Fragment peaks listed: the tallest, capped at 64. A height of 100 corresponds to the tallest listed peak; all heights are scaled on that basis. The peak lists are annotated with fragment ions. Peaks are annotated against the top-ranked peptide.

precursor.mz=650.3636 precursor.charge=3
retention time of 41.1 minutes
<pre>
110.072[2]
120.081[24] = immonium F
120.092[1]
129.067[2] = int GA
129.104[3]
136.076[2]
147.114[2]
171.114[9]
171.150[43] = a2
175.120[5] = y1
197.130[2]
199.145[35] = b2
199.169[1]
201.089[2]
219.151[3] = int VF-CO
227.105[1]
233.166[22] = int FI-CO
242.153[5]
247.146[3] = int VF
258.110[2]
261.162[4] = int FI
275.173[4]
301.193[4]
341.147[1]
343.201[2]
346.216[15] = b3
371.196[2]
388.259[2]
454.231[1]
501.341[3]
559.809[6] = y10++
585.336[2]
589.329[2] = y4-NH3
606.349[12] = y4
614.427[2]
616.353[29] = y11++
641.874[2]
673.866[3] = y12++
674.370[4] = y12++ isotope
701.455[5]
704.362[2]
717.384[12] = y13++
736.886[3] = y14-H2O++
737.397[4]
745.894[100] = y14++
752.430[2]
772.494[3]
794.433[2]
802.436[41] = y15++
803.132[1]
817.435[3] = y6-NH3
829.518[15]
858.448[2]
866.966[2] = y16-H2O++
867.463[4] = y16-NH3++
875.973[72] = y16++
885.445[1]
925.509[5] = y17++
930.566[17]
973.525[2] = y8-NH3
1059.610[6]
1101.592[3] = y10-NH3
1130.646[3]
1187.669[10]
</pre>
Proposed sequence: VVFIGSDLGAGVLDQFRR
P(correct): 99%
Chemical formula: C88H141N25O25 | Calculated monoisotopic mass: 1948.0530 Da | Precursor mass error: +8.2 ppm | Backbone bonds with an ion: 10 of 17 | Neutral mass: 1948.069 Da
Probable co-eluting peptide: IGAETGASILLGAK [z=2] - y1 147.114, b2 171.114, b3 242.153, y3 275.173, b4 371.196, y4 388.259, y5 501.341, y6 614.427, y7 701.455, y8 772.494, y9 829.518, y10 930.566, y11 1059.610, y12 1130.646, y13 1187.669

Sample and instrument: The sample: material: cells; genotype: wild type; treatment: electron donor: methanol; dose: 20 mM; medium: sulfate basal medium with cobalt and vitamin B12; time: mid-exponential phase. Protease: trypsin. How were the spectra acquired? On Orbitrap Exploris 480, using HCD.